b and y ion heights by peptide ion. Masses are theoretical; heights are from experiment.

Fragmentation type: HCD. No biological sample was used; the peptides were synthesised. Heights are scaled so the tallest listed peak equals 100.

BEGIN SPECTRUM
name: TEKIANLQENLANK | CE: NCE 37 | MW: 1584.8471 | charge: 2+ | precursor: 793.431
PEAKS
147.113 [34] <y1>
231.098 [54] <b2>
261.156 [85] <y2>
332.193 [60] <y3>
359.193 [36] <b3>
445.277 [30] <y4>
472.277 [100] <b4>
543.314 [31] <b5>
559.320 [49] <y5>
657.357 [14] <b6>
678.386 [18] <y12(2+)>
688.362 [52] <y6>
770.441 [7] <b7>
816.421 [33] <y7>
929.505 [34] <y8>
1027.542 [8] <b9>
1043.548 [34] <y9>
1114.585 [91] <y10>
1141.585 [6] <b10>
1227.669 [33] <y11>
END SPECTRUM

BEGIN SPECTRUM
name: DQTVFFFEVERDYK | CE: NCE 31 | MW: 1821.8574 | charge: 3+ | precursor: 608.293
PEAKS
147.113 [16] <y1>
244.093 [58] <b2>
310.176 [74] <y2>
345.140 [16] <b3>
405.211 [3] <y6(2+)>
425.203 [3] <y3>
444.209 [1] <b4>
469.733 [4] <y7(2+)>
543.267 [24] <y8(2+)>
581.304 [8] <y4>
591.277 [4] <b5>
616.801 [39] <y9(2+)>
690.335 [100] <y10(2+)>
710.347 [13] <y5>
739.869 [37] <y11(2+)>
790.393 [62] <y12(2+)>
809.415 [19] <y6>
938.458 [25] <y7>
1085.526 [33] <y8>
1232.595 [16] <y9>
1379.663 [12] <y10>
END SPECTRUM

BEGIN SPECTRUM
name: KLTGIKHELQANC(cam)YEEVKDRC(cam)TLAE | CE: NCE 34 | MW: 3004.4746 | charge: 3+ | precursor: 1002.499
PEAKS
148.060 [45] <y1>
219.098 [26] <y2>
242.186 [55] <b2>
343.234 [21] <b3>
510.814 [29] <b9(2+)>
513.340 [50] <b5>
574.843 [39] <b10(2+)>
610.362 [33] <b11(2+)>
641.434 [36] <b6>
667.383 [39] <b12(2+)>
747.398 [50] <b13(2+)>
749.361 [100] <y6>
828.930 [16] <b14(2+)>
864.388 [71] <y7>
907.536 [53] <b8>
957.973 [31] <b16(2+)>
992.483 [92] <y8>
1020.620 [32] <b9>
1091.551 [73] <y9>
1183.031 [20] <y19(2+)>
1219.716 [16] <b11>
1220.594 [44] <y10>
1349.637 [38] <y11>
END SPECTRUM